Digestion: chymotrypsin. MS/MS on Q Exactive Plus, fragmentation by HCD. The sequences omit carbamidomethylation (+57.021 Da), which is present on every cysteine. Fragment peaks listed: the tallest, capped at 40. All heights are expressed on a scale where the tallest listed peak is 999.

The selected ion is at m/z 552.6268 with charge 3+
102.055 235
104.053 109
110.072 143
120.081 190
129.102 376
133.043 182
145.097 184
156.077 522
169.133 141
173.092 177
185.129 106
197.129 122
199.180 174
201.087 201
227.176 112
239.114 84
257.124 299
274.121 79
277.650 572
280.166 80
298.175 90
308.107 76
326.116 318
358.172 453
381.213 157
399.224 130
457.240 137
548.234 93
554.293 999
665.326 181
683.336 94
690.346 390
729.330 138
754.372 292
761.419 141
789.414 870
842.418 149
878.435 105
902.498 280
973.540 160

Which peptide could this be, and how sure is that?
* KLGFEDVIAEPVTTH - 0.99

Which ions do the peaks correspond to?
y5 (554.293), b7 (789.414), y5^2+ (277.650), y1 (156.077), y3 (358.172), b6 (690.346), y2 (257.124), y7 (754.372), b8 (902.498), immonium E (102.055), internal AE (201.087), immonium F (120.081), y6-18 (665.326), internal AE-28 (173.092), b9 (973.540), immonium H (110.072), a7 (761.419), internal PV-28 (169.133), y4 (457.240), internal DVIA (399.224), internal PV (197.129), internal IA (185.129), y6 (683.336), internal PVT (298.175), y2-18 (239.114), internal PVT-18 (280.166)

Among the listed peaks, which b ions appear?
b6, b7, b8 and b9.

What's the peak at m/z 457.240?
m/z 457.240 = y4; the last 4 residues (VTTH), charge 1+.

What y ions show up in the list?
y1, y2, y3, y4, y5, y6 and y7.

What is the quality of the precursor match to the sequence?
The calculated m/z is 552.6262, so the error is +1.2 ppm.